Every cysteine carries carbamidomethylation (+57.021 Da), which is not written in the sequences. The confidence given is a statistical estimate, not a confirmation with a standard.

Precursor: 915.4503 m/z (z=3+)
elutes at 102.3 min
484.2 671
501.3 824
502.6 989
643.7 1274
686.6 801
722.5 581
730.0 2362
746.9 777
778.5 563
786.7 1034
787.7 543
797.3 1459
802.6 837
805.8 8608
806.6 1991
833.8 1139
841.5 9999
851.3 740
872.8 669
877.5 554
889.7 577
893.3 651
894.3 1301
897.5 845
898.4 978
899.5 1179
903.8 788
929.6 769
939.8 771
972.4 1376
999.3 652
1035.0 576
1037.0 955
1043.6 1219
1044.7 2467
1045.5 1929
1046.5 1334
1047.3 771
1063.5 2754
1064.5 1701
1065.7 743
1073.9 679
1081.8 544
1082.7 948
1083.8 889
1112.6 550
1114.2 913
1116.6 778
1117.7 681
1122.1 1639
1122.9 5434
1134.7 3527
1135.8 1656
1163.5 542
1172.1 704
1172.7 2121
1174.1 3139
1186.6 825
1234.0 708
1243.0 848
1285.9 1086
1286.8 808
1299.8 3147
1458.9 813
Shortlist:
* DATNVGDEGGFAPN(deam)ILENNEALELLK [0.55]
* DATNVGDEGGFAPNILEN(deam)NEALELLK [0.15]
Positional isomers that this scan does not fully resolve.
Precursor neutral mass: 2743.329 Da
Assigned peaks (top candidate):
484.2 671 [?]
501.3 824 [b(5)]
502.6 989 [y(4)]
643.7 1274 [y(11)²⁺]
686.6 801 [y(6)]
722.5 581 [?]
730.0 2362 [?]
746.9 777 [?]
778.5 563 [?]
786.7 1034 [?]
787.7 543 [?]
797.3 1459 [?]
802.6 837 [?]
805.8 8608 [y(14)²⁺]
806.6 1991 [?]
833.8 1139 [?]
841.5 9999 [y(15)²⁺]
851.3 740 [?]
872.8 669 [?]
877.5 554 [?]
889.7 577 [?]
893.3 651 [?]
894.3 1301 [?]
897.5 845 [?]
898.4 978 [b(10)-H2O]
899.5 1179 [b(10)-NH3 or b(18)-H2O²⁺]
903.8 788 [?]
929.6 769 [y(8)]
939.8 771 [?]
972.4 1376 [y(18)²⁺]
999.3 652 [?]
1035.0 576 [?]
1037.0 955 [y(19)²⁺]
1043.6 1219 [y(9)]
1044.7 2467 [?]
1045.5 1929 [?]
1046.5 1334 [?]
1047.3 771 [?]
1063.5 2754 [b(11)]
1064.5 1701 [b(11) iso1]
1065.7 743 [?]
1073.9 679 [?]
1081.8 544 [?]
1082.7 948 [?]
1083.8 889 [?]
1112.6 550 [?]
1114.2 913 [?]
1116.6 778 [b(12)-H2O]
1117.7 681 [b(12)-H2O iso1]
1122.1 1639 [b(22)²⁺]
1122.9 5434 [y(21)²⁺]
1134.7 3527 [b(12)]
1135.8 1656 [b(12) iso1]
1163.5 542 [?]
1172.1 704 [y(22)²⁺]
1172.7 2121 [y(10)]
1174.1 3139 [?]
1186.6 825 [b(23)²⁺]
1234.0 708 [?]
1243.0 848 [?]
1285.9 1086 [y(11)]
1286.8 808 [y(11) iso1]
1299.8 3147 [b(25)²⁺]
1458.9 813 [?]

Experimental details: The sample was obtained from Mus musculus. The peptides come from proteins digested with trypsin. The peptide ions were fragmented by CID; the mass spectrometer was LTQ Orbitrap Elite. Fragment m/z values are accurate only to about 0.5.